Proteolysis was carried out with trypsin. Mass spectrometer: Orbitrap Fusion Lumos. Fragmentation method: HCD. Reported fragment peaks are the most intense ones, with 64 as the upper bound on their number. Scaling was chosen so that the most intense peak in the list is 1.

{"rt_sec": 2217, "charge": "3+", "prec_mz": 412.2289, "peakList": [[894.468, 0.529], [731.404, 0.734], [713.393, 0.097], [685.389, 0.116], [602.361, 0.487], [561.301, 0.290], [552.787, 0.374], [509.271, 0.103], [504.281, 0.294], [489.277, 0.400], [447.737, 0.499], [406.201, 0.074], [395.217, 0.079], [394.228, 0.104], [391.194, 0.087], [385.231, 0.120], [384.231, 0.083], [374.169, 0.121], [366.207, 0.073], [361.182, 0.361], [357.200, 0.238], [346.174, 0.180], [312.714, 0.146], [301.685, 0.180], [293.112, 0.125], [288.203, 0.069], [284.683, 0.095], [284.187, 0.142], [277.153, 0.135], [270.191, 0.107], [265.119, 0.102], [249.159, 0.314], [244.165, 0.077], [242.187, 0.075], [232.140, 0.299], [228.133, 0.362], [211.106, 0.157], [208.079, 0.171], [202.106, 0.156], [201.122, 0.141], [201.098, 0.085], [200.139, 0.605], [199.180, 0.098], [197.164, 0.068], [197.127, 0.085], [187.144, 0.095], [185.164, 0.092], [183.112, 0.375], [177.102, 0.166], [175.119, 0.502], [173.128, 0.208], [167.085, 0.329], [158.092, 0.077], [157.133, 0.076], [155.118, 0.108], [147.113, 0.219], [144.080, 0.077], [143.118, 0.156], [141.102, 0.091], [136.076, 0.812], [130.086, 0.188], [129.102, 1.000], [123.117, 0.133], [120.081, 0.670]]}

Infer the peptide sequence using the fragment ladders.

The precursor m/z of 412.2289 at charge 3+ translates to a neutral mass of 1233.665 Da.

y series, reading in from the C-terminus, initial value water plus a proton (19.018):
y1 175.119: +156.101 = R
y2 232.140: +57.021 = G
y3 361.182: +129.042 = E
y4 489.277: +128.095 = K
y5 602.361: +113.084 = L/I
y6 731.404: +129.043 = E
y7 894.468: +163.064 = Y
From the final y ion to the full peptide (MH+): 340.20 = a gap, left open

Reading the b ions from the N-terminus, with a proton (1.007) as the start:
b2 228.133: +227.126 = a gap (could be A + R, or L/I + N, or Q + V, in either order)
b4 504.281: +276.148 = a gap (could be L/I + Y, in either order)

Between the cleavages of b 228.133 and y 894.468, by the precursor mass: 113.08 = L/I

Result: <227.126>LYELKEGR, incomplete where a mass is shown. L = Leu or Ile.

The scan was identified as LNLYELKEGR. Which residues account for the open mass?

- LN: calculated 227.127, observed 227.126
Whole peptide: calculated 1233.672 Da, measured 1233.665.

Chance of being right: 99%
Identified fragments: 136.076 (imm(Y)) | 158.092 (y(1)-17) | 175.119 (y(1)) | 200.139 (a(2)) | 211.106 (b(2)-17) | 228.133 (b(2)) | 232.140 (y(2)) | 242.187 (int LK) | 249.159 (int LY-28) | 265.119 (int YE-28) | 277.153 (int LY) | 293.112 (int YE) | 301.685 (y(5)(2+)) | 357.200 (y(6)-18(2+)) | 361.182 (y(3)) | 366.207 (y(6)(2+)) | 391.194 (int NLY) | 447.737 (y(7)(2+)) | 489.277 (y(4)) | 504.281 (b(4)) | 552.787 (y(9)-17(2+)) | 561.301 (y(9)(2+)) | 602.361 (y(5)) | 713.393 (y(6)-18) | 731.404 (y(6)) | 894.468 (y(7))